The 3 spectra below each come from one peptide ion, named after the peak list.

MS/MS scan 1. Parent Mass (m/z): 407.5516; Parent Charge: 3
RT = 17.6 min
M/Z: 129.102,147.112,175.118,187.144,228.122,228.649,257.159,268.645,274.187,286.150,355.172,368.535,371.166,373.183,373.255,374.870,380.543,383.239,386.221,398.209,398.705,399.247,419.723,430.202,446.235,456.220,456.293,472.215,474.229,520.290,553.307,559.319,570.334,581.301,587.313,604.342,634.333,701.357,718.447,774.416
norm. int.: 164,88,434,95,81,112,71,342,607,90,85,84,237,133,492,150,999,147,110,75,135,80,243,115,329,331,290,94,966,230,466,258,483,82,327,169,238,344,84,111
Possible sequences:
- RESTLNM[+15.9949]VVR (99%)
Molecular formula: C49H89N17O17S
Precursor error: -1.1 ppm
Share of listed intensity explained: 58%
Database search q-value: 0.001
Assignments: 175.118: y1+, 257.159: y2-NH3+, 274.187: y2+, 286.150: b2+, 355.172: b3-H2O+, 373.183: b3+, 373.255: y3+, 386.221: parent-CH4SO+++, 446.235: a4+, 456.220: b4-H2O+, 456.293: y4-CH4SO+, 474.229: b4+, 520.290: y4+, 559.319: a5+, 570.334: y5-CH4SO+, 587.313: b5+, 634.333: y5+, 701.357: b6+

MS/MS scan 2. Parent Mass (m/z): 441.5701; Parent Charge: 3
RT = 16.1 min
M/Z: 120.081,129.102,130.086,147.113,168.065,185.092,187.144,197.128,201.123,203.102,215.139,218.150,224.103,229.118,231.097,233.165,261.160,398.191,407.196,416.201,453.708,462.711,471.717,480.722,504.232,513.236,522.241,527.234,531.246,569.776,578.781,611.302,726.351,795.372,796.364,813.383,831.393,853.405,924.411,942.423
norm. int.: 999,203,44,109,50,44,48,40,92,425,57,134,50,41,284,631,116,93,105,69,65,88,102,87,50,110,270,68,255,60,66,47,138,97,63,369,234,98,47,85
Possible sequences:
- VELKNGATYEAK (90%)
Molecular formula: C58H95N15O20
Precursor error: +0.5 ppm
Share of listed intensity explained: 13%
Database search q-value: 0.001
Assignments: 129.102: y1-H2O+, 130.086: y1-NH3+, 147.113: y1+, 201.123: a2+, 218.150: y2+, 229.118: b2+, 611.302: y5+, 853.405: y8+

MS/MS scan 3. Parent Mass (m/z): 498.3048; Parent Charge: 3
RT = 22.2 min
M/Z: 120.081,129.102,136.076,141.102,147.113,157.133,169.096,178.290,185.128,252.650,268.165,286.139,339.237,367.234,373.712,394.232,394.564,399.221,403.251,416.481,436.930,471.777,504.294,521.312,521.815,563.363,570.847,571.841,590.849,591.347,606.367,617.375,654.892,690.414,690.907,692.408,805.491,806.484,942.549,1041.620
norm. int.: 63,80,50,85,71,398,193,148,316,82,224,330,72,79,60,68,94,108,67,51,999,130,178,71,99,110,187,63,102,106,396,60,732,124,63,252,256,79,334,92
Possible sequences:
- IAPAVVHIELFRK (99%)
Molecular formula: C71H117N19O16
Precursor error: +0.0 ppm
Share of listed intensity explained: 78%
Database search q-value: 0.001
Assignments: 120.081: immonium F, 129.102: y1-H2O+, 141.102: internal-AP-CO, 147.113: y1+, 157.133: a2+, 169.096: internal-AP, 185.128: b2+, 268.165: internal-PAV, 367.234: internal-PAVV, 403.251: y6++, 436.930: y11+++, 471.777: y7++, 504.294: internal-PAVVH, 521.312: y8++, 563.363: y4+, 570.847: y9++, 606.367: y10++, 617.375: internal-PAVVHI, 654.892: y11++, 690.414: y12++, 692.408: y5+, 805.491: y6+, 942.549: y7+, 1041.620: y8+

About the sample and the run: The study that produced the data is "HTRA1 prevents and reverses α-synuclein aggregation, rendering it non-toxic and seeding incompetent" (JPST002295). The sample was sourced from Homo sapiens. Digest: trypsin. What were the spectra measured on? Orbitrap Fusion Lumos.